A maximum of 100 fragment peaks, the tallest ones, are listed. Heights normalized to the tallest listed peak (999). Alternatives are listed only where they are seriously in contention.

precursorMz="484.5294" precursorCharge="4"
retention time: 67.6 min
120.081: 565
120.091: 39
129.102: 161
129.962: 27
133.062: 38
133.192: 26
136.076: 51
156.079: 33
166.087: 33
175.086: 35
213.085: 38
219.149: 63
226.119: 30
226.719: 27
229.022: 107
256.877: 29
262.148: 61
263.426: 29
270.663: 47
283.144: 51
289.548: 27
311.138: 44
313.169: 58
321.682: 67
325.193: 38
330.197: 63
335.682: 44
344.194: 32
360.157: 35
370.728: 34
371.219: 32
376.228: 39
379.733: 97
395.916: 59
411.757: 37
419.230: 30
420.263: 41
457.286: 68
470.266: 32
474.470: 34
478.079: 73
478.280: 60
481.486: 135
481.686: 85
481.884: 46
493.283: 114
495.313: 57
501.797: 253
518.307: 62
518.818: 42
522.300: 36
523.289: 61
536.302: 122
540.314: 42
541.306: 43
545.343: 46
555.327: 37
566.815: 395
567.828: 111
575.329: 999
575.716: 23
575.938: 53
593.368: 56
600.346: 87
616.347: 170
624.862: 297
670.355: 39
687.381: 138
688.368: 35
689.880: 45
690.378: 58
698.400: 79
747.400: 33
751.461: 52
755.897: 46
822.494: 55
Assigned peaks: y1 133.062 | y7^2 420.263 | y8^2 501.797 | y9^2 575.329 | y10^2 624.862 | y11^2 698.400 | b2^2 129.102 | b5 540.314 | b5^2 270.663 | b6 687.381 | b6^2 344.194 | y6-17 751.461 | y6-17^2 376.228 | y7-17 822.494 | y8-17^2 493.283 | y9-17^2 566.815 | y10-17^2 616.347 | y11-17^2 689.880 | y12-17^2 747.400 | b5-18 522.300 | b5-17 523.289 | b5-17^2 262.148 | b6-17 670.355 | b6-17^2 335.682 | int PD 213.085 | int FY-28 283.144 | int FY 311.138 | int PDF 360.157 | immonium F 120.081 | immonium Y 136.076 | y11-17^2 isotope 690.378
Leading candidate: KKAPDFVFYAPRLRIN, 0.99
Mods: none
Molecular formula: C92H143N25O21
Theoretical neutral mass: 1934.0890 Da
Mass error: -0.3 ppm
Cleavages seen: 7 of 15
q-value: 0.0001
Measured neutral mass: 1934.088 Da
Order not fixed by the main ion series: A3-D5, A10-I15

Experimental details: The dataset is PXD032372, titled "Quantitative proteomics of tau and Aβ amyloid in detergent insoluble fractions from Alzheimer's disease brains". Source species: Homo sapiens. Sample conditions: material: frontal cortex; clinical group: Alzheimer's disease. Proteins were proteolysed with Lys-N. Fragment spectra were generated by HCD and measured on Orbitrap Eclipse.